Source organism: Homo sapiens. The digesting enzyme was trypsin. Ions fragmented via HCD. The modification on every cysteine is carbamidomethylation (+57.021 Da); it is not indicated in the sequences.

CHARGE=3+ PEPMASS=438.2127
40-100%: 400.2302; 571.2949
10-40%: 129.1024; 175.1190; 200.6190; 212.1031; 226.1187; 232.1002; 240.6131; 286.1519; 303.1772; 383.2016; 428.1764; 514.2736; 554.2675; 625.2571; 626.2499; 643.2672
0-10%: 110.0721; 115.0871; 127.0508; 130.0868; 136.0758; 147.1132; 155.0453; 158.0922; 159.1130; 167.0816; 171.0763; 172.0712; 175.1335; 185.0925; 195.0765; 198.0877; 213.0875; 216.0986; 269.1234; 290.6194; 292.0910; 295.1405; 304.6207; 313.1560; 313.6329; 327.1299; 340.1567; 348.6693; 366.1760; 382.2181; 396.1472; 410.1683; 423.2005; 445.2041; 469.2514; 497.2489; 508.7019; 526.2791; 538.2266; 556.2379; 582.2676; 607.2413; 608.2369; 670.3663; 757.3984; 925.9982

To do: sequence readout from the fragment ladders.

The precursor appears at m/z 438.2127 with charge 3+; its neutral mass is 1311.616 Da.

The y-ion series, read from the C-terminus, with a start of 19.018 (water plus a proton):
y1 175.1190: +156.1012 = R
y2 303.1772: +128.0582 = Q
y3 400.2302: +97.0530 = P
y4 514.2736: +114.0434 = N
y5 571.2949: +57.0213 = G
y6 670.3663: +99.0714 = V
y7 757.3984: +87.0321 = S
Beyond the last y ion, up to the whole peptide (MH+): 555.23 = a gap, left open

Beginning at a proton (1.007), read the b ions from the N-terminus:
b2 213.0875: +212.0802 = a gap (could be D + P, in either order)
b3 327.1299: +114.0424 = N
b4 428.1764: +101.0465 = T
b5 556.2379: +128.0615 = Q
b6 643.2672: +87.0293 = S

Combined: {212.0802}NTQSVGNPQR. These steps give only the mass of each gap.

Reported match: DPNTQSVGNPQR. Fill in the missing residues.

Gap 212.0802 -> DP (212.080)
The peptide's calculated mass is 1311.617 Da.

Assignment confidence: very strong
Assignments: 175.1190 (y(1)), 303.1772 (y(2)), 400.2302 (y(3)), 200.6190 (y(3)(2+)), 514.2736 (y(4)), 571.2949 (y(5)), 286.1519 (y(5)(2+)), 670.3663 (y(6)), 757.3984 (y(7)), 213.0875 (b(2)), 327.1299 (b(3)), 428.1764 (b(4)), 556.2379 (b(5)), 643.2672 (b(6)), 158.0922 (y(1)-NH3), 382.2181 (y(3)-H2O), 383.2016 (y(3)-NH3), 497.2489 (y(4)-NH3), 554.2675 (y(5)-NH3), 195.0765 (b(2)-H2O), 410.1683 (b(4)-H2O), 538.2266 (b(5)-H2O), 625.2571 (b(6)-H2O), 626.2499 (b(6)-NH3), 185.0925 (a(2)), 172.0712 (internal-GN), 198.0877 (internal-NT-H2O), 212.1031 (internal-PN), 216.0986 (internal-NT), 226.1187 (internal-PQ), 269.1234 (internal-GNP)